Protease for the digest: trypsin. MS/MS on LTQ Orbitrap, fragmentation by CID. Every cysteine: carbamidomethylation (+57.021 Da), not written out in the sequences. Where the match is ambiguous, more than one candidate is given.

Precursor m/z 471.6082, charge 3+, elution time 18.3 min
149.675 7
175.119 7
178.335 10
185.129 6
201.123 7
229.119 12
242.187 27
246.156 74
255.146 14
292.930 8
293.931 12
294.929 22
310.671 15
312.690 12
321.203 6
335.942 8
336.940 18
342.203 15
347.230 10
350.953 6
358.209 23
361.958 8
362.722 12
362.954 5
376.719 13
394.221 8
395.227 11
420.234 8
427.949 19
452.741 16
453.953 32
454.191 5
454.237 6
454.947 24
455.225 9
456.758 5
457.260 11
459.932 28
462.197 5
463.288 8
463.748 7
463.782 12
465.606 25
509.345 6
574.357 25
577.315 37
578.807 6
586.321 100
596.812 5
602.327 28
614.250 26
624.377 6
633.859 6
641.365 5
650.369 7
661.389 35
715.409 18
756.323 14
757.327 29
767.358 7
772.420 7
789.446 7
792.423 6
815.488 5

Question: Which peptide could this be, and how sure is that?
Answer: {"IKPAVDQSVQSLK": "99%"}

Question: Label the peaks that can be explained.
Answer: 242.187 [b2], 312.690 [b6++], 347.230 [y3], 376.719 [b7++], 395.227 [y7++], 420.234 [b8++], 452.741 [y8++], 465.606 [parent-H2O+++], 509.345 [b5], 574.357 [y5], 577.315 [b11++], 586.321 [y11++], 624.377 [b6], 633.859 [b12++], 641.365 [y12-H2O++], 650.369 [y12++], 661.389 [y6], 772.420 [y7-NH3], 789.446 [y7]

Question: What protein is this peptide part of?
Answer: NH(3)-dependent NAD(+) synthetase (nadE, P65506), residues 110 to 122.